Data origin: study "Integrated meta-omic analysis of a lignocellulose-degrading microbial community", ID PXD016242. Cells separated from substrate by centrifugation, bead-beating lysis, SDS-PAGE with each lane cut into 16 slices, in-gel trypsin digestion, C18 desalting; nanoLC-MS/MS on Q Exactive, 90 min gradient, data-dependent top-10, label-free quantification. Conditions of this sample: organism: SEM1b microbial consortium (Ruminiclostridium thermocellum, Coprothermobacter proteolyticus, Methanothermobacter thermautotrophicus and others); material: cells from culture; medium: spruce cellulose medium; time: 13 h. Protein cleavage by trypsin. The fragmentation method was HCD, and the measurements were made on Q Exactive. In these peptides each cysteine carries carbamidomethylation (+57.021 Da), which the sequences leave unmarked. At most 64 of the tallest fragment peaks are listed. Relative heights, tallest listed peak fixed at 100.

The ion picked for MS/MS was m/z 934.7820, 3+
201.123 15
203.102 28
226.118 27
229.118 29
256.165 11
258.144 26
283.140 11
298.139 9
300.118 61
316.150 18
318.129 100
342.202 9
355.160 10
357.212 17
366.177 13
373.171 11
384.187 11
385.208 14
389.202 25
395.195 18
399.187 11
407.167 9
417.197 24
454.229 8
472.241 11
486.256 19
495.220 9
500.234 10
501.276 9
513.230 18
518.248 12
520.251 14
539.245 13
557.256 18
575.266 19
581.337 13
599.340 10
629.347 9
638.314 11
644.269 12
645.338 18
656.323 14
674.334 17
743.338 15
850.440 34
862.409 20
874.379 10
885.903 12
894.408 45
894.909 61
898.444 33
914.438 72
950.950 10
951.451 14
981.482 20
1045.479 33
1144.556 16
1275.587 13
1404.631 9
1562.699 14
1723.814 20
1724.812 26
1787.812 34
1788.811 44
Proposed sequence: TTDVTGVVELPQGTEMVMPGDHITM(ox)K
Conf.: 0.99
Mods: oxidation on M25
Formula: C118H196N30O42S3
Monoisotopic mass: 2801.3286 Da
Mass error: -1.6 ppm
Backbone bonds with an ion: 16 of 25
Source protein: Elongation factor Tu (tuf, A3DJ00)
Protein positions: 341-366
Organism: Acetivibrio thermocellus
Precursor neutral mass: 2801.324 Da
Stretches of unproven order: V8-E9, P11-Q12, G13-T14, P19-D21, H22-I23, T24-K26
Assignments: 318.129 (b3+), 914.438 (y8+), 300.118 (b3-H2O+), 894.909 (y16++ M+1), 894.408 (y16++), 1788.811 (y16+ M+1), 850.440 (y8-CH4SO+), 1787.812 (y16+), 1045.479 (y9+), 229.118 (internal VE), 203.102 (b2+), 226.118 (internal PQ), 258.144 (internal VTG), 1724.812 (y16-CH4SO+ M+1), 389.202 (a4+), 417.197 (b4+), 1723.814 (y16-CH4SO+), 862.409 (y16-CH4SO++), 981.482 (y9-CH4SO+), 575.266 (b6+), 316.150 (internal TDV), 557.256 (b6-H2O+), 395.195 (y3+), 513.230 (internal PQGTE), 645.338 (y5+), 674.334 (b7+), 357.212 (internal VTGV), 1144.556 (y10+), 743.338 (y6-NH3+), 201.123 (internal VT), 656.323 (b7-H2O+), 1562.699 (y14+), 520.251 (internal PGDHI), 951.451 (y17++ M+1), 385.208 (internal GVVE), 1275.587 (y11+), 366.177 (internal DHI), 581.337 (y5-CH4SO+), 644.269 (internal PQGTEM), 885.903 (y16-NH3++), 518.248 (b5+), 384.187 (internal PQGT), 373.171 (internal DVTG), 399.187 (b4-H2O+), 283.140 (internal PQG), 256.165 (internal GVV), 950.950 (y17++), 500.234 (b5-H2O+), 407.167 (internal PGDH), 298.139 (internal TDV-H2O), 1404.631 (y12+), 342.202 (internal VEL)